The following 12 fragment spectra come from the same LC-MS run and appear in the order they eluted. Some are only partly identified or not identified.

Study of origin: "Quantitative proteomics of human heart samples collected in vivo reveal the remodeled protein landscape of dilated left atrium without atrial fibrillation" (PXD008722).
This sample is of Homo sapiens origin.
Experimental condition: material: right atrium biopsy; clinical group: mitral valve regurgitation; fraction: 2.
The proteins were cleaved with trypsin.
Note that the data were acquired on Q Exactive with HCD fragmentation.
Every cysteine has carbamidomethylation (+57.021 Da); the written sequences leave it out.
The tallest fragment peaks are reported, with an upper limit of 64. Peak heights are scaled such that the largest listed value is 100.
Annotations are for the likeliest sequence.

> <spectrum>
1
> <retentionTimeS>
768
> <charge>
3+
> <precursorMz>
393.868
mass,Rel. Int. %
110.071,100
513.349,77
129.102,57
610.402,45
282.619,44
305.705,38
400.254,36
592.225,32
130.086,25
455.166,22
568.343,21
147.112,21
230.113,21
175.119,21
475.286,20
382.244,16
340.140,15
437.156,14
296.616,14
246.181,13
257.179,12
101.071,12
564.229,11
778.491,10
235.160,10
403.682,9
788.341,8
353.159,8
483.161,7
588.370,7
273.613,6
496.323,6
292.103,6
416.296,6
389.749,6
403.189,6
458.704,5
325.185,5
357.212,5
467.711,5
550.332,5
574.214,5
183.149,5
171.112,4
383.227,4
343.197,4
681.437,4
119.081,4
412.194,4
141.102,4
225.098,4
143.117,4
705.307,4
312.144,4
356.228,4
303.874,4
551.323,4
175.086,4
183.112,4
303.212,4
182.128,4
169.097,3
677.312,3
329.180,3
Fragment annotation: 147.112 -> y1; 246.181 -> y2; 475.286 -> y4; 588.370 -> y5; 340.140 -> b2; 455.166 -> b3; 592.225 -> b4; 296.616 -> b4^2+; 705.307 -> b5; 353.159 -> b5^2+; 403.682 -> b6^2+; 467.711 -> b7^2+; 129.102 -> y1-H2O; 130.086 -> y1-NH3; 356.228 -> y3-H2O; 357.212 -> y3-NH3; 437.156 -> b3-H2O; 574.214 -> b4-H2O; 788.341 -> b6-H2O; 458.704 -> b7-H2O^2+; 312.144 -> a2; 564.229 -> a4; 677.312 -> a5; 325.185 -> internal-LTQ-H2O; 329.180 -> internal-TQV; 343.197 -> internal-LTQ; 101.071 -> imm. Q; 110.071 -> imm. H
Top hit: HW[Oxidation]DHLTQVK, favoured

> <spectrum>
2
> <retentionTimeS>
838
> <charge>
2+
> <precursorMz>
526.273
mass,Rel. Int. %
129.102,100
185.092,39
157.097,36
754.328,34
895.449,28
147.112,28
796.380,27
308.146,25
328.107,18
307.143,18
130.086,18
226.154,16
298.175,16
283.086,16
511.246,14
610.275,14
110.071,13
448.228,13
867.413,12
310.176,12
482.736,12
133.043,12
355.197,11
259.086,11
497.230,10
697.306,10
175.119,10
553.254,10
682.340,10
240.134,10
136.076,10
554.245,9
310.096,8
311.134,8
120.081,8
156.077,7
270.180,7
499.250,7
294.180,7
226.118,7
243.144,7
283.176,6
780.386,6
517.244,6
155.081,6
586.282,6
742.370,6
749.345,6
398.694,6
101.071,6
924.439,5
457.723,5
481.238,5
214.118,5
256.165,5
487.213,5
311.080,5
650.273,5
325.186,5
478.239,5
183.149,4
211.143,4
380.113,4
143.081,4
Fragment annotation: 147.112 -> y1; 310.176 -> y2; 553.254 -> y4; 742.370 -> b6; 129.102 -> y1-H2O; 130.086 -> y1-NH3; 240.134 -> b2-H2O; 101.071 -> imm. Q; 136.076 -> imm. Y
Top hit: KEQLNEYK, uncertain

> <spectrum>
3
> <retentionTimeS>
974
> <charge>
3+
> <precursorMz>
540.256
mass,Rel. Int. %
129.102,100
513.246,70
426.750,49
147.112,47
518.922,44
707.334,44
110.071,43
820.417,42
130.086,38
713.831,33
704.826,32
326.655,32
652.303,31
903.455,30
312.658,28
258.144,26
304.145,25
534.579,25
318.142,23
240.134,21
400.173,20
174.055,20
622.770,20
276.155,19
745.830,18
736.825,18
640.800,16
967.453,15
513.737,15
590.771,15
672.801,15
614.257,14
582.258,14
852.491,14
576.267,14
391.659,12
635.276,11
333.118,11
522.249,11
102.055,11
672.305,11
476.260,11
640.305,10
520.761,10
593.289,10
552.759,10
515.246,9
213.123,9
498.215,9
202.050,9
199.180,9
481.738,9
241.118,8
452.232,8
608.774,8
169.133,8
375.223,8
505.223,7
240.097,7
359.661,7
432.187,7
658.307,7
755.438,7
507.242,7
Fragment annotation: 147.112 -> y1; 276.155 -> y2; 375.223 -> y3; 593.289 -> y4; 707.334 -> y5; 820.417 -> y6; 967.453 -> y7; 552.759 -> y8^2+; 745.830 -> y11^2+; 258.144 -> b2; 515.246 -> b4; 652.303 -> b5; 326.655 -> b5^2+; 400.173 -> b6^2+; 513.737 -> b8^2+; 622.770 -> b9^2+; 672.305 -> b10^2+; 736.825 -> b11^2+; 129.102 -> y1-H2O; 130.086 -> y1-NH3; 576.267 -> y4-NH3; 903.455 -> y7-CH4SO; 520.761 -> y8-CH4SO^2+; 672.801 -> y10-NH3^2+; 713.831 -> y11-CH4SO^2+; 240.134 -> b2-H2O; 241.118 -> b2-NH3; 498.215 -> b4-NH3; 635.276 -> b5-NH3; 318.142 -> b5-NH3^2+; 391.659 -> b6-NH3^2+; 505.223 -> b8-NH3^2+; 614.257 -> b9-NH3^2+; 518.922 -> prec-CH4SO^3+; 534.579 -> prec-NH3^3+; 333.118 -> internal-NW[Dioxidation]; 432.187 -> internal-NW[Dioxidation]V; 102.055 -> imm. E; 110.071 -> imm. H
Top hit: KEQEHM[Oxidation]INW[Dioxidation]VEK, probable

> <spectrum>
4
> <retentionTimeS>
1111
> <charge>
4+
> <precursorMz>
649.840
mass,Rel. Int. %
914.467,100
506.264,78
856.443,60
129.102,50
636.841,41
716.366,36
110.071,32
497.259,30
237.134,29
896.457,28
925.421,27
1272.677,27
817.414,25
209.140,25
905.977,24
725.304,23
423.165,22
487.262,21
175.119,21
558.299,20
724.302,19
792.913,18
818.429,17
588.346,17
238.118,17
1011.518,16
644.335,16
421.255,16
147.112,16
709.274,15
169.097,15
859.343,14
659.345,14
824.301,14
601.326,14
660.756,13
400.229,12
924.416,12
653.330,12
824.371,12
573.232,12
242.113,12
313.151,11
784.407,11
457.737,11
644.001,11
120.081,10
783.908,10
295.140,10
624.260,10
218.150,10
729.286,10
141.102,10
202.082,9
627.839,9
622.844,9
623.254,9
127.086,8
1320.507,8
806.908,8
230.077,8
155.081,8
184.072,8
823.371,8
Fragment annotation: 175.119 -> y1; 400.229 -> y3; 487.262 -> y4; 558.299 -> y5; 659.345 -> y6; 716.366 -> y7; 817.414 -> y8; 914.467 -> y9; 457.737 -> y9^2+; 1011.518 -> y10; 506.264 -> y10^2+; 601.326 -> b11^2+; 1272.677 -> b12; 636.841 -> b12^2+; 792.913 -> b16^2+; 896.457 -> y9-H2O; 497.259 -> y10-H2O^2+; 653.330 -> y14-H2O^2+; 627.839 -> b12-H2O^2+; 783.908 -> b16-H2O^2+; 784.407 -> b16-NH3^2+; 127.086 -> internal-GP-CO; 141.102 -> internal-AP-CO; 155.081 -> internal-GP; 169.097 -> internal-AP; 242.113 -> internal-SGP; 295.140 -> internal-SPQ-H2O; 313.151 -> internal-SPQ
Top hit: KILKGQSESTEAPASGPPTGTASPQR with an M+1 precursor, probable

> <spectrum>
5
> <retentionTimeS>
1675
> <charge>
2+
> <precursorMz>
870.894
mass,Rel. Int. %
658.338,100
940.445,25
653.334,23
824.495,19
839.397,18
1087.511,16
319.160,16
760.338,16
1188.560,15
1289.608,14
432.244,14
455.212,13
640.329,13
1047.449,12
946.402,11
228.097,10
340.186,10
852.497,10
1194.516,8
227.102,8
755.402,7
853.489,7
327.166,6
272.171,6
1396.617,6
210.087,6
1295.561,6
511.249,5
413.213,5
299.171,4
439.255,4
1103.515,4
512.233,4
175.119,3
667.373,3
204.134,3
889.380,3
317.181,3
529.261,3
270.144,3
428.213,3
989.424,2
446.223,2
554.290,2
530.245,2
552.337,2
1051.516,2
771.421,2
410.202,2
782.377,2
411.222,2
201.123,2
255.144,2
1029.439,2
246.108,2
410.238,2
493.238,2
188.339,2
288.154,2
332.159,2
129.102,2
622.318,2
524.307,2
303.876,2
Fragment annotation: 175.119 -> y1; 272.171 -> y2; 760.338 -> y6; 889.380 -> y7; 946.402 -> y8; 1047.449 -> y9; 1194.516 -> y10; 1295.561 -> y11; 1396.617 -> y12; 246.108 -> b3; 446.223 -> b5; 255.144 -> y2-NH3; 1029.439 -> y9-H2O; 228.097 -> b3-H2O; 327.166 -> b4-H2O; 428.213 -> b5-H2O; 529.261 -> b6-H2O
Top hit: ASSVTTFTGEP[Oxidation]NTCPR, favoured

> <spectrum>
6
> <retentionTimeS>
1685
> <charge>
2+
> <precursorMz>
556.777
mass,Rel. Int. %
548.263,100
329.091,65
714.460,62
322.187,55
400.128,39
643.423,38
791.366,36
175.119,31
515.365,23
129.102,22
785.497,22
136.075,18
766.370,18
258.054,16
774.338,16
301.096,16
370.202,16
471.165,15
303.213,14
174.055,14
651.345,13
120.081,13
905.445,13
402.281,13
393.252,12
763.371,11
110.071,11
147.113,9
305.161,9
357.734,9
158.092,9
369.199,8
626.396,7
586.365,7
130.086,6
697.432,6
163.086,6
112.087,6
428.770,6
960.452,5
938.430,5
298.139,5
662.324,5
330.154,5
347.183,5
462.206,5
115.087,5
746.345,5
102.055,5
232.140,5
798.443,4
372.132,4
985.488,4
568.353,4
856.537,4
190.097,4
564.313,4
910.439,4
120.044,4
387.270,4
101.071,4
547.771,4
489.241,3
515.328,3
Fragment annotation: 175.119 -> y1; 322.187 -> y2; 564.313 -> y4; 651.345 -> y5; 766.370 -> y6; 347.183 -> b2; 462.206 -> b3; 662.324 -> b5; 791.366 -> b6; 938.430 -> b7; 158.092 -> y1-NH3; 305.161 -> y2-NH3; 905.445 -> y7-NH3; 330.154 -> b2-NH3; 774.338 -> b6-NH3; 163.086 -> a1; 763.371 -> a6; 910.439 -> a7; 547.771 -> prec-H2O^2+; 548.263 -> prec-NH3^2+; 102.055 -> imm. E; 112.087 -> imm. R-NH3; 120.081 -> imm. F
Top hit: W[Trp->Kynurenin]RDSLEFR, probable

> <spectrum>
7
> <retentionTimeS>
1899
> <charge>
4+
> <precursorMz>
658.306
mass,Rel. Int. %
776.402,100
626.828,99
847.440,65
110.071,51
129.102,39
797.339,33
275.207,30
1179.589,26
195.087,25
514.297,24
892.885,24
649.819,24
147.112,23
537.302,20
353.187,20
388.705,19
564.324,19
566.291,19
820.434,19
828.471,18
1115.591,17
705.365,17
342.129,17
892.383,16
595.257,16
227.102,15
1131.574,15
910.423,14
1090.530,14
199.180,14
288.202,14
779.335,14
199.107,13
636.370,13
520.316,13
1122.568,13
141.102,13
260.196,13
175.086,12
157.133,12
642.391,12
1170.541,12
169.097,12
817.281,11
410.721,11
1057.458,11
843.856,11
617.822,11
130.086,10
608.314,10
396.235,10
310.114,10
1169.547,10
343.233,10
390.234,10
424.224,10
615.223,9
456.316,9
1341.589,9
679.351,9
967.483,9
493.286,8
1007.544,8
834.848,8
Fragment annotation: 147.112 -> y1; 275.207 -> y2; 390.234 -> y3; 537.302 -> y4; 636.370 -> y5; 967.483 -> y7; 1169.547 -> y9; 1341.589 -> y11; 779.335 -> y13^2+; 843.856 -> y14^2+; 892.383 -> y15^2+; 595.257 -> y15^3+; 169.097 -> b2; 396.235 -> b4; 493.286 -> b5; 564.324 -> b6; 776.402 -> b8; 388.705 -> b8^2+; 847.440 -> b9; 424.224 -> b9^2+; 129.102 -> y1-H2O; 130.086 -> y1-NH3; 820.434 -> y6-H2O; 410.721 -> y6-H2O^2+; 834.848 -> y14-H2O^2+; 1170.541 -> b12-H2O; 141.102 -> a2; 199.107 -> internal-PE-CO; 227.102 -> internal-PE; 342.129 -> internal-PED; 615.223 -> internal-PEDTGD; 892.885 -> y15^2+ isotope
Top hit: APARPAPDAPEDTGDSDEW[Oxidation]VFDKK, favoured

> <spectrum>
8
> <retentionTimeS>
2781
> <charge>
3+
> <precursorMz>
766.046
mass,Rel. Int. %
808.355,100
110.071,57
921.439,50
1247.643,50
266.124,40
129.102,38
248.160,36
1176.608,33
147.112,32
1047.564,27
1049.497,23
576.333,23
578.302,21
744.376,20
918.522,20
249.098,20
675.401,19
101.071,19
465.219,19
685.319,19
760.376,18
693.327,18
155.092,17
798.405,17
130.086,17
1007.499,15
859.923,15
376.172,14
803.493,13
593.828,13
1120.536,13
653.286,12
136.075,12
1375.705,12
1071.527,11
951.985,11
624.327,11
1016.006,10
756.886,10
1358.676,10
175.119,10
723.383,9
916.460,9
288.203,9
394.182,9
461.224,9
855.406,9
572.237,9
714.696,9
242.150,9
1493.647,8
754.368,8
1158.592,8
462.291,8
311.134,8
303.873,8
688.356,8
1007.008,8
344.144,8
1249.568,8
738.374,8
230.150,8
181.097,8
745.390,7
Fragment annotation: 147.112 -> y1; 248.160 -> y2; 462.291 -> y4; 576.333 -> y5; 675.401 -> y6; 803.493 -> y7; 918.522 -> y8; 1047.564 -> y9; 1176.608 -> y10; 1247.643 -> y11; 624.327 -> y11^2+; 1375.705 -> y12; 688.356 -> y12^2+; 859.923 -> y15^2+; 916.460 -> y16^2+; 951.985 -> y17^2+; 1016.006 -> y18^2+; 266.124 -> b2; 394.182 -> b3; 465.219 -> b4; 578.302 -> b5; 693.327 -> b6; 808.355 -> b7; 921.439 -> b8; 461.224 -> b8^2+; 1049.497 -> b9; 1120.536 -> b10; 1249.568 -> b11; 1493.647 -> b13; 129.102 -> y1-H2O; 130.086 -> y1-NH3; 230.150 -> y2-H2O; 1158.592 -> y10-H2O; 1358.676 -> y12-NH3; 1007.008 -> y18-H2O^2+; 1007.499 -> y18-NH3^2+; 1071.527 -> y19-NH3^2+; 249.098 -> b2-NH3; 376.172 -> b3-H2O; 760.376 -> prec-NH3^3+; 242.150 -> internal-LQ; 344.144 -> internal-LDD; 101.071 -> imm. Q; 110.071 -> imm. H
Top hit: HQQALDDLQAEEDKVNTLTK, probable

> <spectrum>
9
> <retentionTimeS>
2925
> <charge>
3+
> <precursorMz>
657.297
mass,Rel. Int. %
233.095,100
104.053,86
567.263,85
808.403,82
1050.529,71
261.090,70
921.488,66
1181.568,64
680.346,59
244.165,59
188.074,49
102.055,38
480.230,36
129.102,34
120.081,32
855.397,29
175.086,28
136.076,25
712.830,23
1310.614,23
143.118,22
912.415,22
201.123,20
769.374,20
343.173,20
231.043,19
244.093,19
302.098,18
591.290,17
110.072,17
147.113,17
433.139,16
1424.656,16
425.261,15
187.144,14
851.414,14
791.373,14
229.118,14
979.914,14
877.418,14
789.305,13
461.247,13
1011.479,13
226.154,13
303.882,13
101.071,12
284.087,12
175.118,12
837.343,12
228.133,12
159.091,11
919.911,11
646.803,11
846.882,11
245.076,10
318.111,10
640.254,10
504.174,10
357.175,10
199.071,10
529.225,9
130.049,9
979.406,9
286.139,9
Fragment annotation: 175.118 -> y1; 343.173 -> y3; 480.230 -> y4; 567.263 -> y5; 680.346 -> y6; 808.403 -> y7; 921.488 -> y8; 461.247 -> y8^2+; 1050.529 -> y9; 1181.568 -> y10; 591.290 -> y10^2+; 1310.614 -> y11; 1424.656 -> y12; 712.830 -> y12^2+; 769.374 -> y13^2+; 855.397 -> y15^2+; 919.911 -> y16^2+; 261.090 -> b2; 318.111 -> b3; 433.139 -> b4; 789.305 -> b7; 791.373 -> y7-NH3; 646.803 -> y11-H2O^2+; 846.882 -> y15-NH3^2+; 233.095 -> a2; 201.123 -> internal-LS; 228.133 -> internal-LN; 229.118 -> internal-DL; 244.093 -> internal-NE; 284.087 -> internal-EGD-H2O; 286.139 -> internal-GDL; 302.098 -> internal-EGD; 357.175 -> internal-LNE; 504.174 -> internal-NEME; 101.071 -> imm. Q; 102.055 -> imm. E; 104.053 -> imm. M; 110.072 -> imm. H
Top hit: MEGDLNEMEIQLSHAN[Ammonia-loss]R, favoured

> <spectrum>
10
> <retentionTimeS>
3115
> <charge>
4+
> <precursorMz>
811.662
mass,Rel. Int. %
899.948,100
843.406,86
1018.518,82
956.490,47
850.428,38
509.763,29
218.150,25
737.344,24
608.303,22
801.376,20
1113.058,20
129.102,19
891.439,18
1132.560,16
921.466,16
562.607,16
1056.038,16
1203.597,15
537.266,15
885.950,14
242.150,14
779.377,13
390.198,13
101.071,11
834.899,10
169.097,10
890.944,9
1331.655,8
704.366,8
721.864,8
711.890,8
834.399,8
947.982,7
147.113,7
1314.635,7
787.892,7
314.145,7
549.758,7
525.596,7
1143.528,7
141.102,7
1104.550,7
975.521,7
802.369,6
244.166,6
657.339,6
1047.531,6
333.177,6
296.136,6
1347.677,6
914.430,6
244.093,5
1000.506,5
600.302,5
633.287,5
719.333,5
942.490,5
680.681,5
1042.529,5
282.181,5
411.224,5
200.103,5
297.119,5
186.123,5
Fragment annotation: nothing assigned
Top hit: unidentified

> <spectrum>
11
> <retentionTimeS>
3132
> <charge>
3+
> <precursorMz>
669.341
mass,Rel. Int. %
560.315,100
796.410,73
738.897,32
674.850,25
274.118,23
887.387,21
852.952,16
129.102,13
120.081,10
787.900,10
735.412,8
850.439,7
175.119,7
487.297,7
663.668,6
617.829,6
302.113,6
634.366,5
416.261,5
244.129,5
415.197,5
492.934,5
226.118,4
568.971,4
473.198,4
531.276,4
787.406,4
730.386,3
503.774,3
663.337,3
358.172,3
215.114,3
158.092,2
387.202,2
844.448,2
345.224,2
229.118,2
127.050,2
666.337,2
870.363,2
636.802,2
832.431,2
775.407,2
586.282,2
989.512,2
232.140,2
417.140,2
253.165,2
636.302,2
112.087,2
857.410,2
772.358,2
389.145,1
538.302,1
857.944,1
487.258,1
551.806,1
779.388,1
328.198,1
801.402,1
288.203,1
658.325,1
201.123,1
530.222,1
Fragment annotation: 175.119 -> y1; 232.140 -> y2; 345.224 -> y3; 416.261 -> y4; 487.297 -> y5; 634.366 -> y6; 735.412 -> y7; 850.439 -> y8; 503.774 -> y9^2+; 560.315 -> y10^2+; 617.829 -> y11^2+; 674.850 -> y12^2+; 738.897 -> y13^2+; 796.410 -> y14^2+; 852.952 -> y15^2+; 568.971 -> y15^3+; 302.113 -> b3; 415.197 -> b4; 530.222 -> b5; 772.358 -> b7; 887.387 -> b8; 636.302 -> b11^2+; 158.092 -> y1-NH3; 215.114 -> y2-NH3; 328.198 -> y3-NH3; 832.431 -> y8-H2O; 989.512 -> y9-NH3; 551.806 -> y10-NH3^2+; 666.337 -> y12-NH3^2+; 730.386 -> y13-NH3^2+; 787.406 -> y14-H2O^2+; 787.900 -> y14-NH3^2+; 870.363 -> b8-NH3; 127.050 -> a2; 274.118 -> a3; 387.202 -> a4; 663.337 -> prec-H2O^3+; 663.668 -> prec-NH3^3+; 201.123 -> internal-ID-CO; 229.118 -> internal-ID; 244.129 -> internal-DK; 358.172 -> internal-DKN; 473.198 -> internal-DKND; 112.087 -> imm. R-NH3; 120.081 -> imm. F; 636.802 -> b11^2+ isotope
Top hit: D[Dehydrated]GFIDKNDLRDTFAALGR, probable

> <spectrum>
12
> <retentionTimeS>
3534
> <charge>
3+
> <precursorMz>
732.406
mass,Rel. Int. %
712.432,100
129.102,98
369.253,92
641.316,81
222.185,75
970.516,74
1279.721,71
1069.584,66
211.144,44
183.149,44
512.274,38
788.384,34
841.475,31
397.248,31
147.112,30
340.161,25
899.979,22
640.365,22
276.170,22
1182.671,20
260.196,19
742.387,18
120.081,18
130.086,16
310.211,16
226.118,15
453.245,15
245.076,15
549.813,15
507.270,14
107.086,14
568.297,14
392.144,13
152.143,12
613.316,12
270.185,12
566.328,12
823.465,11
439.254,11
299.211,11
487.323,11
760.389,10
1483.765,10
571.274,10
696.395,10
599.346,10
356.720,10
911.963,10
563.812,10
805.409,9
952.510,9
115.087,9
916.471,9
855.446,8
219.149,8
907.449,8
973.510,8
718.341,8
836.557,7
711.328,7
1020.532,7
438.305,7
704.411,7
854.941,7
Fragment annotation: 147.112 -> y1; 260.196 -> y2; 1069.584 -> y9; 841.475 -> b8; 563.812 -> b10^2+; 129.102 -> y1-H2O; 130.086 -> y1-NH3; 823.465 -> b8-H2O; 120.081 -> imm. F
Top hit: AEPKKVTSWVLN[Deamidated]TFLGYLK, uncertain